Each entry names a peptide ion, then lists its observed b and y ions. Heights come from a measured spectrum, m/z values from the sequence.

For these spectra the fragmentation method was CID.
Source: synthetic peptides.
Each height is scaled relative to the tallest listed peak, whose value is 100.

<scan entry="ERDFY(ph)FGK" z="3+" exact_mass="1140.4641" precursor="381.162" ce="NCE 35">
<mzs>143.579 147.113 176.105 201.093 204.134 274.627 286.151 297.620 351.203 371.154 396.142 401.178 469.676 498.187 506.718 548.246 594.232</mzs>
<intensities>2 7 32 2 22 3 2 11 100 25 3 3 1 4 3 4 15</intensities>
<label>"b2²⁺" "y1" "y3²⁺" "b3²⁺" "y2" "b4²⁺" "b2" "y4²⁺" "y3" "y5²⁺" "b5²⁺" "b3" "b6²⁺" "b7²⁺" "y7²⁺" "b4" "y4"</label>
</scan>

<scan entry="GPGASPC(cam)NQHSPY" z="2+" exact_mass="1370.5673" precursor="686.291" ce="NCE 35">
<mzs>212.103 279.134 283.140 366.166 370.172 467.225 501.709 503.225 503.712 545.225 547.228 580.743 595.754 609.254 627.255 631.283 657.780 741.298 745.326 869.357 905.357 1002.410 1006.416 1089.442 1093.448 1160.479 1217.500</mzs>
<intensities>2 54 11 14 19 3 10 6 6 9 22 5 14 8 4 3 3 2 6 4 4 92 33 36 100 2 6</intensities>
<label>"b3" "y2" "b4" "y3" "b5" "b6" "y8²⁺" "y4" "b10²⁺" "y9²⁺" "b11²⁺" "y10²⁺" "b12²⁺" "y11²⁺" "b7" "y5" "y12²⁺" "b8" "y6" "b9" "y7" "y8" "b10" "y9" "b11" "y10" "y11"</label>
</scan>

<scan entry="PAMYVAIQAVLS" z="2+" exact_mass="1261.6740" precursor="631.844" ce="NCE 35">
<mzs>219.134 300.138 389.239 463.201 517.298 562.269 701.419 746.391 874.449 945.486 1044.555</mzs>
<intensities>15 5 5 5 80 25 20 100 20 20 85</intensities>
<label>"y2" "b3" "y4" "b4" "y5" "b5" "y7" "b7" "b8" "b9" "b10"</label>
</scan>

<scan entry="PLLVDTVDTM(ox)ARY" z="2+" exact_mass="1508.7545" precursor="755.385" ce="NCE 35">
<mzs>324.228 338.182 409.219 423.297 538.324 544.240 556.255 593.774 639.371 650.316 657.302 664.848 738.440 772.329 853.467 871.398 954.514 972.445 1087.472 1186.541 1299.625</mzs>
<intensities>44 11 11 28 50 11 11 17 17 11 39 83 67 61 17 28 6 56 100 56 39</intensities>
<label>"b3" "y2" "y3" "b4" "b5" "y9²⁺" "y4" "y10²⁺" "b6" "y11²⁺" "y5" "b12²⁺" "b7" "y6" "b8" "y7" "b9" "y8" "y9" "y10" "y11"</label>
</scan>

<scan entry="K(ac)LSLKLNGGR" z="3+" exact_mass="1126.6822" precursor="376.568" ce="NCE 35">
<mzs>142.602 175.119 242.660 258.648 284.197 289.162 306.708 322.696 363.250 403.205 420.271 422.754 448.782 479.296 484.313 516.289 612.408 644.384</mzs>
<intensities>6 2 1 3 13 6 1 9 3 8 3 100 1 24 2 8 2 1</intensities>
<label>"b2²⁺" "y1" "b4²⁺" "y5²⁺" "b2" "y3" "b5²⁺" "y6²⁺" "b6²⁺" "y4" "b7²⁺" "y8²⁺" "b8²⁺" "y9²⁺" "b4" "y5" "b5" "y6"</label>
</scan>

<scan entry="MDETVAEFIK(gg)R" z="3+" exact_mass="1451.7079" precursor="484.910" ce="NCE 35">
<mzs>175.119 247.075 265.674 339.208 376.117 403.730 417.257 439.248 477.165 488.782 530.341 539.306 576.233 603.828 639.805 647.271 661.341 677.409 776.313 806.452 877.489 923.382 976.557</mzs>
<intensities>8 13 10 39 6 7 57 20 4 1 46 19 12 63 2 8 100 34 22 10 7 11 1</intensities>
<label>"y1" "b2" "y3²⁺" "y4²⁺" "b3" "y5²⁺" "y2" "y6²⁺" "b4" "y7²⁺" "y3" "y8²⁺" "b5" "y9²⁺" "b10²⁺" "b6" "y10²⁺" "y4" "b7" "y5" "y6" "b8" "y7"</label>
</scan>

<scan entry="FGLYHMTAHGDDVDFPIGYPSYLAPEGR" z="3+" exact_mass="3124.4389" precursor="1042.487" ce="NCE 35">
<mzs>403.214 458.236 495.256 529.273 615.772 618.303 642.357 673.285 710.367 722.819 749.344 780.333 783.901 805.420 841.415 850.392 853.867 890.949 892.452 902.393 921.429 958.935 987.446 989.505 1005.976 1058.488 1068.978 1103.016 1117.504 1138.535 1152.568 1161.020 1189.058 1209.590 1230.536 1242.552 1254.579 1299.094 1322.674 1334.612 1345.563 1419.727 1444.631 1447.660 1559.658 1566.795 1681.822 1706.727</mzs>
<intensities>3 13 4 9 1 1 7 7 27 7 3 32 16 4 4 1 55 1 5 18 3 43 35 100 2 3 93 2 2 2 14 2 2 38 1 6 3 17 7 40 2 29 3 3 10 7 3 19</intensities>
<label>"y7²⁺" "y4" "y9²⁺" "y5" "b11²⁺" "b5" "y6" "b12²⁺" "y13²⁺" "b13²⁺" "b6" "b14²⁺" "y14²⁺" "y7" "y15²⁺" "b7" "b15²⁺" "y16²⁺" "y8" "b16²⁺" "b8" "b17²⁺" "b18²⁺" "y9" "y18²⁺" "b9" "b19²⁺" "y20²⁺" "b20²⁺" "y21²⁺" "y10" "b21²⁺" "y22²⁺" "y11" "b11" "b22²⁺" "y23²⁺" "b23²⁺" "y12" "b24²⁺" "b12" "y13" "b13" "b26²⁺" "b14" "y14" "y15" "b15"</label>
</scan>